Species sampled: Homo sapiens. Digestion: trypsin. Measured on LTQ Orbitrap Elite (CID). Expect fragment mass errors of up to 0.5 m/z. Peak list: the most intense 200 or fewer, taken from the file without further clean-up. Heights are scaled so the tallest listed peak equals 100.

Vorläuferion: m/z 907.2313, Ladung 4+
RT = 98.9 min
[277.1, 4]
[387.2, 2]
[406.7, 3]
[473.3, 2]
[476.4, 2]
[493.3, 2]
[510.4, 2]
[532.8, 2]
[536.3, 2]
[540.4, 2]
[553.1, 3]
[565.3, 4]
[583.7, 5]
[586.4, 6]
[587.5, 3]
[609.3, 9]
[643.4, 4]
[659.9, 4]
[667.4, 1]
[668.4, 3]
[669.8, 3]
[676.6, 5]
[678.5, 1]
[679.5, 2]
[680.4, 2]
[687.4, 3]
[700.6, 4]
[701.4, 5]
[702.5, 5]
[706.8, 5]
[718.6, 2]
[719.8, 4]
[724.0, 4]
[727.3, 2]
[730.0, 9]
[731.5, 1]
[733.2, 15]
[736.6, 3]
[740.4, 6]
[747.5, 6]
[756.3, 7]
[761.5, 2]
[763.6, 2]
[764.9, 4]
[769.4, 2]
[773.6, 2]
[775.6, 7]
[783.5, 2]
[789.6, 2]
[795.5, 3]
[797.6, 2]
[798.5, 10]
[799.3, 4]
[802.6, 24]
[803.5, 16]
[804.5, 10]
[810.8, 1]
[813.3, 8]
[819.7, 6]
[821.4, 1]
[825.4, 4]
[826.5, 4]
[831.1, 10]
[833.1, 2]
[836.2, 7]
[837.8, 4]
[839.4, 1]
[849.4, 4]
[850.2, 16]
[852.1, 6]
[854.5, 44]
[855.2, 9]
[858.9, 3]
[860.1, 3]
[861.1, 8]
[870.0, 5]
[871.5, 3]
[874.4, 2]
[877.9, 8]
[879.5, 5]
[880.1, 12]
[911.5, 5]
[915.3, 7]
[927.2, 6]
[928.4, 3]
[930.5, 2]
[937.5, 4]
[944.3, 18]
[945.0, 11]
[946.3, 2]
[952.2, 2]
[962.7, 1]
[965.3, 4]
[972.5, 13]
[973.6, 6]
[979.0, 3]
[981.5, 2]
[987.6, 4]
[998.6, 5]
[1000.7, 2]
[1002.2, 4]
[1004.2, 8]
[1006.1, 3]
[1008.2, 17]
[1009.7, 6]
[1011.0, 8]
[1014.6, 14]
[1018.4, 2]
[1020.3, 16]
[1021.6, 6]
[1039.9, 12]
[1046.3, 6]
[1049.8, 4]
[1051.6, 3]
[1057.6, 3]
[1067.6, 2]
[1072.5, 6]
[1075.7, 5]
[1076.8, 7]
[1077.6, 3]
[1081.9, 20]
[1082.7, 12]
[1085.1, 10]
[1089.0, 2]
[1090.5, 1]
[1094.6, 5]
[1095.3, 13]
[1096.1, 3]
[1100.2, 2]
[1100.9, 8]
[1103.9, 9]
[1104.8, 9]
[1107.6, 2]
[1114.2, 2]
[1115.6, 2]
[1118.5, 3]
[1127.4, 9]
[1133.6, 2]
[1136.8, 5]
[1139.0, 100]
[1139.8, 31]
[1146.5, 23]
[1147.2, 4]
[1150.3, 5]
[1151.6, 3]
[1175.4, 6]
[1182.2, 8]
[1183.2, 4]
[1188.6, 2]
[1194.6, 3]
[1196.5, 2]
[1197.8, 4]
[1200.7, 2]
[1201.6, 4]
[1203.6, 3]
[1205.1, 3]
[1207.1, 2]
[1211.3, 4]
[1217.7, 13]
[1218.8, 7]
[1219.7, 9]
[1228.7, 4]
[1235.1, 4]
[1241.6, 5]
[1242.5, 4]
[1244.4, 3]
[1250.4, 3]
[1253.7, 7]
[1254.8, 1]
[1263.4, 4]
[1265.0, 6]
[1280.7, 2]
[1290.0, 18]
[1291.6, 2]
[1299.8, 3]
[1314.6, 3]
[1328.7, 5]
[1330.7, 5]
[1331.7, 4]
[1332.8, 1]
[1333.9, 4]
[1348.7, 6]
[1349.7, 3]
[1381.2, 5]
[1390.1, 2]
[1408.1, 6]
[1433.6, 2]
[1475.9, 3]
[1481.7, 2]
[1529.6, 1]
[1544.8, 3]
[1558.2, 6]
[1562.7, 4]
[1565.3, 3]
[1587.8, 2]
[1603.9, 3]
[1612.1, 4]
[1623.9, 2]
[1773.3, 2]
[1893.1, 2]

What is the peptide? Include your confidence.
1) LVNGQSHISLSKAEFQDALEKLNMGITDLQGLR 0.99

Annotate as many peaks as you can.
1139.0 -> y31³⁺; 802.6 -> y7; 1146.5 -> y20²⁺; 1081.9 -> y19²⁺ or y29³⁺; 944.3 -> y17²⁺; 1008.2 -> y18²⁺; 803.5 -> y7+i; 1020.3 -> b19²⁺; 733.2 -> b14²⁺; 1014.6 -> b28³⁺; 972.5 -> y9; 1217.7 -> y11; 831.1 -> y22³⁺; 609.3 -> y11²⁺; 1103.9 -> y10; 730.0 -> y13²⁺; 1100.9 -> y30³⁺; 1218.8 -> y11+i; 586.4 -> y5; 973.6 -> y9+i; 1136.8 -> b11; 701.4 -> y6; 1049.8 -> b10; 1612.1 -> b15; 587.5 -> y5+i; 473.3 -> y4